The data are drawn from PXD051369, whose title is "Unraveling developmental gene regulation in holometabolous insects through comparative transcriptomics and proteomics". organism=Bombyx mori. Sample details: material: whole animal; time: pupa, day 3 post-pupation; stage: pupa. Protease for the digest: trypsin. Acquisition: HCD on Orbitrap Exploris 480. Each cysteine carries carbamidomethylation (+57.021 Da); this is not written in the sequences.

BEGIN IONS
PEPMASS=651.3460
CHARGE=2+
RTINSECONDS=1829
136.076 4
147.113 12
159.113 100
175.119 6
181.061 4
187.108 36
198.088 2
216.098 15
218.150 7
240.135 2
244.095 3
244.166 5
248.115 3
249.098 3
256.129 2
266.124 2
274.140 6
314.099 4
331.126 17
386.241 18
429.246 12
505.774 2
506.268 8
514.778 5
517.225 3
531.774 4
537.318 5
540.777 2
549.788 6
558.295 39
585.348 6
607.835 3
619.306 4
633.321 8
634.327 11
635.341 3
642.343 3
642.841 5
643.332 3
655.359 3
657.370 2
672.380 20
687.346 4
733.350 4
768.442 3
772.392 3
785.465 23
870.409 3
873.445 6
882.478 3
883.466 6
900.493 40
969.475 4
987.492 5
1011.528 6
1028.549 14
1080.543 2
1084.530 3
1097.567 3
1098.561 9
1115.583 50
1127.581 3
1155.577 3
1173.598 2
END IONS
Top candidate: SVSQDLSRPNAK
Confidence in the match: 99%
Runners-up: -
PTMs: none | Formula: C53H92N18O20 | Calculated monoisotopic mass: 1300.6735 Da | Precursor error: +3.0 ppm | Explained intensity: 78% | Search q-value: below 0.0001 | Residues whose order the peaks leave open: P9-N10
Peaks accounted for: 147.113 y1 | 159.113 a2 | 187.108 b2 | 198.088 int(SQ-H2O) | 216.098 int(SQ) | 218.150 y2 | 244.095 int(QD) | 256.129 b3-H2O | 274.140 b3 | 331.126 int(SQD) | 429.246 y4 | 505.774 y9-H2O 2+ | 506.268 y9-NH3 2+ | 514.778 y9 2+ | 517.225 b5 | 558.295 y10 2+ | 585.348 y5 | 607.835 y11 2+ | 642.343 precursor-H2O 2+ | 655.359 y6-NH3 | 672.380 y6 | 768.442 y7-NH3 | 785.465 y7 | 873.445 b8 | 882.478 y8-H2O | 883.466 y8-NH3 | 900.493 y8 | 1011.528 y9-NH3 | 1028.549 y9 | 1097.567 y10-H2O | 1098.561 y10-NH3 | 1115.583 y10 | 1127.581 a11 | 1155.577 b11